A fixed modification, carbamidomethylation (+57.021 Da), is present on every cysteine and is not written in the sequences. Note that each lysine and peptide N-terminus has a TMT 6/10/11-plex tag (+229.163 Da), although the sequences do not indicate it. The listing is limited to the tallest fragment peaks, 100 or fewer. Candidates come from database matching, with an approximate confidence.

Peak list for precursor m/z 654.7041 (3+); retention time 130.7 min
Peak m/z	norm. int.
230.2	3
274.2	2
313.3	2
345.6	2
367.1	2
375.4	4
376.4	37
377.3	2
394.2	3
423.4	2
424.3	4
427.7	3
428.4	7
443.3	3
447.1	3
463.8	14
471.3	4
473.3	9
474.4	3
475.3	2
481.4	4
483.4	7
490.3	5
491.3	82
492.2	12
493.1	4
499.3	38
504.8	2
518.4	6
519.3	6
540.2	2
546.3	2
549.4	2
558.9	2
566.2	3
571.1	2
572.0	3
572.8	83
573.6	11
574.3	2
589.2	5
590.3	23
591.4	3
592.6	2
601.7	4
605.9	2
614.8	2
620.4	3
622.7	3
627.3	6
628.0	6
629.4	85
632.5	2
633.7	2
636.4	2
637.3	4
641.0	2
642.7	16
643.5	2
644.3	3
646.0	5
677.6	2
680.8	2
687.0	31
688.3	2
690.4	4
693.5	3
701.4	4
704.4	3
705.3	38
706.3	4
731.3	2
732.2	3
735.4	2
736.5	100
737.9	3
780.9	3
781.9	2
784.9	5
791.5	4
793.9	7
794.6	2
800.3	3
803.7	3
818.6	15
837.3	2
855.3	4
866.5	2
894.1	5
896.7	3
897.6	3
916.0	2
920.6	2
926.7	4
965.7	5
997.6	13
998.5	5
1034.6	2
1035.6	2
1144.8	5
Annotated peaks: y(1) at 376.4, y(1) isotope at 377.3, b(7)^2 at 463.8, b(2) at 471.3, y(2)-18 at 473.3, y(2)-18 isotope at 474.4, y(2) at 491.3, y(2) isotope at 492.2, b(8)^2 at 499.3, b(9)^2 at 572.8, y(3) or y(9)^2 at 590.3, b(10)^2 at 629.4, b(11)^2 at 687.0, y(4) at 705.3, y(4) isotope at 706.3, b(12)^2 at 736.5, y(5) at 818.6, b(8) at 997.6, b(8) isotope at 998.5
Best match: QLPSEAAAFLDVDK
How sure: 0.99
Alternative assignments: n/a
Calculated monoisotopic mass: 1961.0875 Da | Precursor error: +1.5 ppm | Matched intensity: 68% | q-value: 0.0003 | Source protein: Dynein heavy chain 6 (PAPYR_2510, A0ABQ8UPI7) | Observed mass: 1961.090 Da | Stretches of unproven order: Q1-L2, P3-A7

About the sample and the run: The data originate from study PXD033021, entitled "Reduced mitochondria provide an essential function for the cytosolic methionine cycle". Sample source (organism): Paratrimastix pyriformis. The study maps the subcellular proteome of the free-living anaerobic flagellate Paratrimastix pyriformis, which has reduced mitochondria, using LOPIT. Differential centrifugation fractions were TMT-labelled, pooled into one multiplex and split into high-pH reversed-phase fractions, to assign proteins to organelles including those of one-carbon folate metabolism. Experimental condition: material: cells; tmt channels: differential centrifugation subcellular fractions (LOPIT). Proteins were proteolysed with trypsin. Recorded with CID fragmentation (instrument: Orbitrap Fusion). Fragment m/z values are accurate only to about 0.5.